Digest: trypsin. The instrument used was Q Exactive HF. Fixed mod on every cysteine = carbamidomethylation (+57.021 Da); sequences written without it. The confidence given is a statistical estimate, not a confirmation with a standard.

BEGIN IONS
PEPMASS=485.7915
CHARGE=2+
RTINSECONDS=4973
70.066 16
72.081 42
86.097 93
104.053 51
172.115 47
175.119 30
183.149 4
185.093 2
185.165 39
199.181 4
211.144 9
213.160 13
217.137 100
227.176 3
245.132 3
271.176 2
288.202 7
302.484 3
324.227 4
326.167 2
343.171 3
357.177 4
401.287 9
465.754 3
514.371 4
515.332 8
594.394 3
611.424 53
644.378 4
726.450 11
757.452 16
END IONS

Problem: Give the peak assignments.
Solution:
y1 +R 175.119
y2 +L 288.202
y3 +L 401.287
y4 +L 514.371
y5 +P 611.424
y6 +D 726.450
b2 +MI 245.132
y2-NH3 271.176
y5-NH3 594.394
a2 217.137
int(PL-CO) 183.149
int(LL-CO) 199.181
int(PL) 211.144
int(LL) 227.176
int(PLL) 324.227
imm P 70.066
imm L/I 86.097
imm M 104.053

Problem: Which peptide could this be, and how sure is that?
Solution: MIDPLLLR [0.99]

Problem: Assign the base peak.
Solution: m/z 217.137, ion a2, the first 2 residues (MI), charge 1+, minus CO.

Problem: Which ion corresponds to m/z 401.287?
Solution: Identity of m/z 401.287: y3 - the last 3 residues (LLR), charge 1+.

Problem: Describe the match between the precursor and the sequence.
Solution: Using the theoretical m/z of 485.7913, one obtains an error of +0.3 ppm.

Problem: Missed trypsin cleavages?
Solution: Missed sites: 0.